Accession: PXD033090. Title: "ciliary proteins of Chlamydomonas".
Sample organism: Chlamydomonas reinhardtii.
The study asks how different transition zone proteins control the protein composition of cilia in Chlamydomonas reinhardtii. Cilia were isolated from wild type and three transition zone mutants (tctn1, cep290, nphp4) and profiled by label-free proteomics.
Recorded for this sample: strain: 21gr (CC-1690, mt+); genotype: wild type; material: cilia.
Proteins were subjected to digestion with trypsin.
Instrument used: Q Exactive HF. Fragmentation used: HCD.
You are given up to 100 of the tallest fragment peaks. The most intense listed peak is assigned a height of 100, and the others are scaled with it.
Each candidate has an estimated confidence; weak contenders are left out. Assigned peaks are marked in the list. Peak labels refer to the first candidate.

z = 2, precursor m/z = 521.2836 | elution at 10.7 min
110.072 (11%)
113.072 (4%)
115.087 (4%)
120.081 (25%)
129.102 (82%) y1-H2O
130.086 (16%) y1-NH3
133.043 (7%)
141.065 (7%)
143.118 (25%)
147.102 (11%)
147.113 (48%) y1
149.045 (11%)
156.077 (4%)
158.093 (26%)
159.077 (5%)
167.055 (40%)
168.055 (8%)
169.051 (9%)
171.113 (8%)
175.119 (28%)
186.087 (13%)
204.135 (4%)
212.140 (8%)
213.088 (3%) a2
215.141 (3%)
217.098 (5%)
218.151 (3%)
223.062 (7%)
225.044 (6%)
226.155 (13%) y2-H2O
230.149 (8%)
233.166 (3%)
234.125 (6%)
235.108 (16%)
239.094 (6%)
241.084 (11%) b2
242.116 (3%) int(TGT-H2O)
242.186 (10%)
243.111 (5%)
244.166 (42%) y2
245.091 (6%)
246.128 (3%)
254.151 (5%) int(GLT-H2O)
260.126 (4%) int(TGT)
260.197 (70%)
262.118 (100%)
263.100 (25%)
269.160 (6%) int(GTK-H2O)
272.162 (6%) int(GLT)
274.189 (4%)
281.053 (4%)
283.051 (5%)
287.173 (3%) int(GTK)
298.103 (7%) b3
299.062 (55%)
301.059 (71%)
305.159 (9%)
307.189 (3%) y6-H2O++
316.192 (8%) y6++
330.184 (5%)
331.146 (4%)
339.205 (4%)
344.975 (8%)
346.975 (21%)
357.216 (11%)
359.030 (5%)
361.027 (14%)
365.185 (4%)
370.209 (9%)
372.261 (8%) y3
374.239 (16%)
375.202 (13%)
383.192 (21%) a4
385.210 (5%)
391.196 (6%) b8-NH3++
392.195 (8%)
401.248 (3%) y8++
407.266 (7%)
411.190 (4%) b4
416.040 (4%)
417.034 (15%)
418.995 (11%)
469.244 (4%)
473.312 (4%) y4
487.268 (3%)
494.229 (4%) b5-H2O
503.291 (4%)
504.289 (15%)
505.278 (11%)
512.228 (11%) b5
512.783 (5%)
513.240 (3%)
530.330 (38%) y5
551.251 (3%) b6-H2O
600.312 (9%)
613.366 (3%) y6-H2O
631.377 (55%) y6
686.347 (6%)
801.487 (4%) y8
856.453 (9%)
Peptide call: [Gln->pyro-Glu]-QEGLTGTKPK, probability 99%
Chemical formula: C45H76N12O16; Calculated mass: 1040.5502 Da; Mass error: +2.3 ppm; Share of listed intensity explained: 32%; Bond coverage: 8 of 9; Precursor neutral mass: 1040.553 Da